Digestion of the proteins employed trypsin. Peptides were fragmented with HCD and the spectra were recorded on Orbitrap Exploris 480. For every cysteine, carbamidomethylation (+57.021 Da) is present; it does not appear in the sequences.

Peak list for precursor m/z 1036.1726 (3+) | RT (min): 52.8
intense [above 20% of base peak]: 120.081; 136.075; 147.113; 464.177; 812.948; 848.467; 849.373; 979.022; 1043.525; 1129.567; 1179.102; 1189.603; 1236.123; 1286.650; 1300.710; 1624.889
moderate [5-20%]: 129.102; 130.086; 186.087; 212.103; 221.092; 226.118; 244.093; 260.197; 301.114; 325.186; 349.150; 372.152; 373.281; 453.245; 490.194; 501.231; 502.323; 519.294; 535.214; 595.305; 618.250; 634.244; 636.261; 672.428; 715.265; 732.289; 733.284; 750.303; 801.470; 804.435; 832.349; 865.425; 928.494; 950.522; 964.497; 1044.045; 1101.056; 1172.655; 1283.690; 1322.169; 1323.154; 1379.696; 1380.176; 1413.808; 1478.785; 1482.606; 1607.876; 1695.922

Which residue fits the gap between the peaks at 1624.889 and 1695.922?
Gap of 71.033 observed, consistent with residue mass 71.037 for alanine (A).

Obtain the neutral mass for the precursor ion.
With 1.00728 as the proton mass, (m/z − 1.00728) × 3 = 3105.496 Da.

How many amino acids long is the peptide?
The peptide has 29 residues.

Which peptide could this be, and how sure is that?
1) YGQDATNVGDEGGFAPNIQENKEGLELLK (high)

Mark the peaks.
120.081  immonium F
129.102  y1-H2O
130.086  y1-NH3
136.075  immonium Y
147.113  y1
186.087  internal-GQ
212.103  internal-PN
221.092  b2
244.093  internal-QD
260.197  y2
301.114  internal-GQD
325.186  internal-PNI
349.150  b3
372.152  internal-QEN
373.281  y3
453.245  internal-PNIQ
464.177  b4
501.231  internal-ENKE
502.323  y4
535.214  b5
618.250  b6-H2O
636.261  b6
672.428  y6
732.289  b7-H2O
733.284  b7-NH3
750.303  b7
801.470  y7
804.435  y14-NH3^2
812.948  y14^2
832.349  b8-NH3
848.467  y15^2
849.373  b8
979.022  y18^2
1101.056  y20^2
1129.567  y21^2
1172.655  y10
1179.102  y22^2
1236.123  y23^2
1283.690  y11-NH3
1286.650  y24^2
1300.710  y11
1322.169  y25^2
1482.606  b15
1607.876  y14-NH3
1624.889  y14
1695.922  y15

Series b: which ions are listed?
b2, b3, b4, b5, b6, b7, b8 and b15.

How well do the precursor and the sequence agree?
Error in ppm: +2.2 (calculated m/z 1036.1703).

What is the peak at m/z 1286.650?
m/z 1286.650: y24^2, the last 24 residues (TNVGDEGGFAPNIQENKEGLELLK), charge 2+.